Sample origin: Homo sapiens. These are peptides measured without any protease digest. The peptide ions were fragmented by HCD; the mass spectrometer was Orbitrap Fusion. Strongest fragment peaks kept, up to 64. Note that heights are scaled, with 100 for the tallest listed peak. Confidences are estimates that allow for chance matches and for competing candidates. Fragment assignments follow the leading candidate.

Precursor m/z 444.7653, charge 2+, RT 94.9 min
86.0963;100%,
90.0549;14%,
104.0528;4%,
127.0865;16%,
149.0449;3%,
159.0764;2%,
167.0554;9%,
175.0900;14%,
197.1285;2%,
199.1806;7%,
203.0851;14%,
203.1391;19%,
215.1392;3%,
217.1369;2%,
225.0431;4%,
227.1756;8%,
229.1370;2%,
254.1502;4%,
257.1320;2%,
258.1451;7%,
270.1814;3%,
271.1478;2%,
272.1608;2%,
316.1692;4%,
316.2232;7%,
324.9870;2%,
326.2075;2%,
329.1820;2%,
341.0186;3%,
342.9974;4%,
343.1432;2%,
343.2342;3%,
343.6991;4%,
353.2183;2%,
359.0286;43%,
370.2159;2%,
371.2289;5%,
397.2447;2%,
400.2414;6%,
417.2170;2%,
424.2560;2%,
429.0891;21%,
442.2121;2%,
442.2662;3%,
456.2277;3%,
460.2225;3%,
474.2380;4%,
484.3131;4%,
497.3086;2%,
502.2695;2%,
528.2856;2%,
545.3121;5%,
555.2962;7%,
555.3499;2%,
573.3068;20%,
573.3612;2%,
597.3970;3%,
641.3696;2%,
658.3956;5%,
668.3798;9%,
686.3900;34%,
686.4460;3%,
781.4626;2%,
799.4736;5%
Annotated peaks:
- 86.10: immonium L/I
- 90.05: y1
- 104.05: immonium M
- 159.08: int(TG)
- 175.09: a2
- 197.13: int(LT-18)
- 199.18: int(LL-28)
- 203.09: b2
- 203.14: y2
- 215.14: int(LT)
- 227.18: int(LL)
- 254.15: int(LTG-18)
- 258.15: int(TGV)
- 270.18: int(GVL)
- 272.16: int(LTG)
- 316.17: b3
- 316.22: y3
- 371.23: int(LTGV)
- 417.22: b4
- 456.23: b5-18
- 474.24: b5
- 545.31: a6
- 555.30: b6-18
- 555.35: y6-18
- 573.31: b6
- 573.36: y6
- 658.40: a7
- 668.38: b7-18
- 686.39: b7
- 686.45: y7
- 781.46: b8-18
- 799.47: b8
Proposed peptide: AMLTGVLLA
P(correct): 99%
Modified residues: none; Formula: C40H73N9O11S; Theoretical neutral mass: 887.5150 Da; Precursor error: +1.1 ppm; Share of listed intensity explained: 67%; Backbone bonds with an ion: 7 of 8; Source protein: eIF5-mimic protein 2 (BZW1, Q7L1Q6); Position in protein: 151-159; Taxon: Homo sapiens; Observed mass: 887.516 Da; Order taken from the database: A1-M2